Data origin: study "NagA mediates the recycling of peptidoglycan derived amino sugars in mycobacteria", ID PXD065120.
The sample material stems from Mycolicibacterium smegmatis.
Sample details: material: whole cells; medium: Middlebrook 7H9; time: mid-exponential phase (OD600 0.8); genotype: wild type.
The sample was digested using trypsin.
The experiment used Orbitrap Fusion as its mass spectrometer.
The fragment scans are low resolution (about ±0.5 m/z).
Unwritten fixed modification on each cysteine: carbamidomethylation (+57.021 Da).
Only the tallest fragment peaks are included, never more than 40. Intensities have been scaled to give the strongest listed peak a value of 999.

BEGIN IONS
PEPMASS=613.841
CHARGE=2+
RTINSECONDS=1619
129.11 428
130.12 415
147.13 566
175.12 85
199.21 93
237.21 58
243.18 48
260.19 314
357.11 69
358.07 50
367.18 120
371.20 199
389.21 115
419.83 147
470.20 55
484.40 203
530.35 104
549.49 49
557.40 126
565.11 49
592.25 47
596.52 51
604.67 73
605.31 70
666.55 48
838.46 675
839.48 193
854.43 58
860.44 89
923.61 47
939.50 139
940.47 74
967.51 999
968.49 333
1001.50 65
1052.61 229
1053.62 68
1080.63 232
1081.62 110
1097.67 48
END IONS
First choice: LPRPTTGDELK
Match probability: 99%
Explained intensity: 77%
Bond coverage: 6 of 10
Observed mass: 1225.667 Da
Stretches of unproven order: P2-R3, P4-T6, G7-D8
Interpreted peaks:
y1 147.13
y2 260.19
y3 389.21
y8 860.44
y10^2+ 557.40
b3 367.18
b6 666.55
b8 838.46
b8^2+ 419.83
b9 967.51
b9^2+ 484.40
b10 1080.63
y1-18 129.11
y2-17 243.18
y3-18 371.20
a9 939.50
a10 1052.61
b8 13C 839.48
b9 13C 968.49
b10 13C 1081.62